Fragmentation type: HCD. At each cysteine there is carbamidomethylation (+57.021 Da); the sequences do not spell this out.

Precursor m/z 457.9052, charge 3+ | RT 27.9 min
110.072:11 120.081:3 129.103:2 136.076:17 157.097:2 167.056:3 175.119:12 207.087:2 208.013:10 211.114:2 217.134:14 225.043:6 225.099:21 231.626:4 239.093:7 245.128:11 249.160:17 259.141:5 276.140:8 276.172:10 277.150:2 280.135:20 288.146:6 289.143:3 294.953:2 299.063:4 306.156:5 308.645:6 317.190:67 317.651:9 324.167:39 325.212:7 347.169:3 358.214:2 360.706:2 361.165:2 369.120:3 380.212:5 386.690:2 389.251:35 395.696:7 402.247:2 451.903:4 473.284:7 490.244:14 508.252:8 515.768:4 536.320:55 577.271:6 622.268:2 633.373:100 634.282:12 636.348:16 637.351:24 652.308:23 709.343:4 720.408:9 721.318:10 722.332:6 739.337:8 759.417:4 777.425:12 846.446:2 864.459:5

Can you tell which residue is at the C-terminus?
The residue is arginine (R).

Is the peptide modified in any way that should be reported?
Negative.

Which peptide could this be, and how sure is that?
1) HSVPSSGSPFITR | 0.99

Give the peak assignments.
y1 = 175.119; y3 = 389.251; y4 = 536.320; y5 = 633.373; y5++ = 317.190; y6 = 720.408; y6++ = 360.706; y7 = 777.425; y8 = 864.459; b2 = 225.099; b3 = 324.167; b4++ = 211.114; b5 = 508.252; b7 = 652.308; b8 = 739.337; y2-NH3 = 259.141; y7-H2O = 759.417; y7-H2O++ = 380.212; y8-H2O = 846.446; y10-H2O++ = 515.768; b2-H2O = 207.087; b3-H2O = 306.156; b5-H2O = 490.244; b6-H2O = 577.271; b6-H2O++ = 289.143; b7-H2O++ = 317.651; b8-H2O++ = 361.165; precursor-H2O+++ = 451.903; int. PF-CO = 217.134; int. PF = 245.128; int. PFI = 358.214; imm(H) = 110.072; imm(F) = 120.081

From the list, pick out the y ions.
y1, y3, y4, y5, y6, y7 and y8.